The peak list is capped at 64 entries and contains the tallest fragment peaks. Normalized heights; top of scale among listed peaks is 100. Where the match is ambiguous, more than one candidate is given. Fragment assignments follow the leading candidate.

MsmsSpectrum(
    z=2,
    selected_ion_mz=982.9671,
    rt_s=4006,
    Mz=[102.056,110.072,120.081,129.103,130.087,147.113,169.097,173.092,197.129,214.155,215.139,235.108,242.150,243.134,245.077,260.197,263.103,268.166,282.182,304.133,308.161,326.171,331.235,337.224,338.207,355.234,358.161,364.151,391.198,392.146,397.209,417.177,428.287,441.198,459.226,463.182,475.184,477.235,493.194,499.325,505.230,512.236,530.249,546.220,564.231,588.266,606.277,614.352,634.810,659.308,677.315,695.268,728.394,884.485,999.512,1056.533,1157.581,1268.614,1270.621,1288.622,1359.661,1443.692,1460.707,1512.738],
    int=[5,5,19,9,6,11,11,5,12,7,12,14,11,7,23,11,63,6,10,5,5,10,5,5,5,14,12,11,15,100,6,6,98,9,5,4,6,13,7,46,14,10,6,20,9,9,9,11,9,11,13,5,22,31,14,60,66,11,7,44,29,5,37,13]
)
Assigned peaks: 102.056 imm(E), 120.081 imm(F), 129.103 y1-18, 130.087 y1-17, 147.113 y1, 169.097 int. AP, 173.092 int. TA, 197.129 int. IT-18, 215.139 int. IT, 235.108 a2, 243.134 int. EI, 245.077 int. DE, 260.197 y2, 263.103 b2, 282.182 int. PAL, 304.133 int. TAM, 331.235 y3, 358.161 int. DEI, 364.151 a3, 392.146 b3, 428.287 y4, 477.235 a4, 499.325 y5, 505.230 b4, 588.266 b5-18, 606.277 b5, 614.352 y6, 659.308 b6-18, 677.315 b6, 728.394 y7, 884.485 y9, 999.512 y10, 1056.533 y11, 1157.581 y12, 1270.621 y13-18, 1288.622 y13, 1359.661 y14, 1443.692 y15-17, 1460.707 y15
Top candidate: FDEITAMTGDGVNDAPALK (0.99)
Elemental formula: C84H133N21O31S
Precursor error: -0.0 ppm
Cleavages seen: 16 of 18
From protein: Sarcoplasmic/endoplasmic reticulum calcium ATPase 2 (ATP2A2, P16615)
Organism: Homo sapiens
Order taken from the database: F1-D2, G11-V12

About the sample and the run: Biological source: Homo sapiens. Experimental condition: material: bladder tissue; method: LC-MS/MS, Q Exactive HF. These are HCD spectra.